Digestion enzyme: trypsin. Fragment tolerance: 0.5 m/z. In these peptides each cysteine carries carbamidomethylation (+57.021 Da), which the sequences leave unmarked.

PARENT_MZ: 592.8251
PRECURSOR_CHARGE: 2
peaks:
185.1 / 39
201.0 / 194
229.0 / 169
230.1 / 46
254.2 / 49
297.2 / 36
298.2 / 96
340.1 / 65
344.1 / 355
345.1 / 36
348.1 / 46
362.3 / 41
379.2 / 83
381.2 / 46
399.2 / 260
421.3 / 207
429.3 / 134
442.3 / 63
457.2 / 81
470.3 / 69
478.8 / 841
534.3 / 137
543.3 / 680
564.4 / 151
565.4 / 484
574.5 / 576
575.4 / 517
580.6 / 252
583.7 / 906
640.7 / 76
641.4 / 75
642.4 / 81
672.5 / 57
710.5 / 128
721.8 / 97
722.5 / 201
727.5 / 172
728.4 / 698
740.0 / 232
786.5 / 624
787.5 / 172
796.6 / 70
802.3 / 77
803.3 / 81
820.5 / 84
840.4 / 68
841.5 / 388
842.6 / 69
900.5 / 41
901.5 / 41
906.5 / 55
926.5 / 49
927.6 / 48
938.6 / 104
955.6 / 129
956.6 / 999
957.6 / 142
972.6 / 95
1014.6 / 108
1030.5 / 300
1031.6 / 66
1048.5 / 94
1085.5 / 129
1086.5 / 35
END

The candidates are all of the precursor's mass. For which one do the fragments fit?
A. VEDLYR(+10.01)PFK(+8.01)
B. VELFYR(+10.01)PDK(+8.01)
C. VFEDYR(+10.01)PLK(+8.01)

A, VEDLYR(+10.01)PFK(+8.01).

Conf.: 99%
Fragment matches:
201.0 a2
229.0 b2
344.1 b3
381.2 y3-H2O
399.2 y3
421.3 y6++
429.3 a4
442.3 b7++
457.2 b4
478.8 y7++
534.3 y8-H2O++
543.3 y8++
565.4 y4
583.7 parent-H2O++
728.4 y5
786.5 b6
787.5 b6 M+1
841.5 y6
842.6 y6 M+1
956.6 y7
957.6 y7 M+1
1030.5 b8
1031.6 b8 M+1
1085.5 y8
1086.5 y8 M+1